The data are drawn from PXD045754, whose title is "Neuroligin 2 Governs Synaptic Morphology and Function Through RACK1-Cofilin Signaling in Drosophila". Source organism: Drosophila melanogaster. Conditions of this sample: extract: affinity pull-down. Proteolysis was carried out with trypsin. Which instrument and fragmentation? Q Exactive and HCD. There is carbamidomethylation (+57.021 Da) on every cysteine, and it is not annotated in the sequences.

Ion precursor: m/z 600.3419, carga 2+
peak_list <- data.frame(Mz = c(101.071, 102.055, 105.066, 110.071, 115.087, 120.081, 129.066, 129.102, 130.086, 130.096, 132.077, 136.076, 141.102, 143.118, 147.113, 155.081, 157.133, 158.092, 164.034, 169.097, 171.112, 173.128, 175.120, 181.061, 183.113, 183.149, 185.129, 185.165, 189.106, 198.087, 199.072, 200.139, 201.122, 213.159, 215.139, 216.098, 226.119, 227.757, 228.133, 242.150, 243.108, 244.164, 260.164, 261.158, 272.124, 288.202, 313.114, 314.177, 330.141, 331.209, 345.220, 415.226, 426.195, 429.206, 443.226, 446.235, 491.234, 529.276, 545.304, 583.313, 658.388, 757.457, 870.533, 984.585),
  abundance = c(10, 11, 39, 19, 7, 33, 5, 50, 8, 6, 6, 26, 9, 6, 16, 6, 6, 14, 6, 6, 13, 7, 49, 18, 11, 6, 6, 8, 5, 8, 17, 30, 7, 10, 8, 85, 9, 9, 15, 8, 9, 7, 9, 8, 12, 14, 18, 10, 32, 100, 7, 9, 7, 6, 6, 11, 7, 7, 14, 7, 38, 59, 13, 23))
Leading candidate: SQNIVLVDGVR (99%)
Modifications: none
Chemical formula: C51H90N16O17
Calculated monoisotopic mass: 1198.6670 Da
Share of listed intensity explained: 57%
Bond coverage: 8 of 10
Cleavage: one end was not made by the enzyme
Annotation: 101.071 Imm-Q; 158.092 y_1-NH3; 175.120 y_1; 185.165 int(IV-CO); 198.087 b_2-H2O; 199.072 b_2-NH3; 200.139 int(NI-CO); 213.159 int(IV); 216.098 b_2; 228.133 int(NI); 243.108 int(QN); 272.124 int(VDG); 313.114 b_3-NH3; 330.141 b_3; 331.209 y_3; 415.226 a_4; 426.195 b_4-NH3; 429.206 y_4-NH3; 443.226 b_4; 446.235 y_4; 545.304 y_5; 658.388 y_6; 757.457 y_7; 870.533 y_8; 984.585 y_9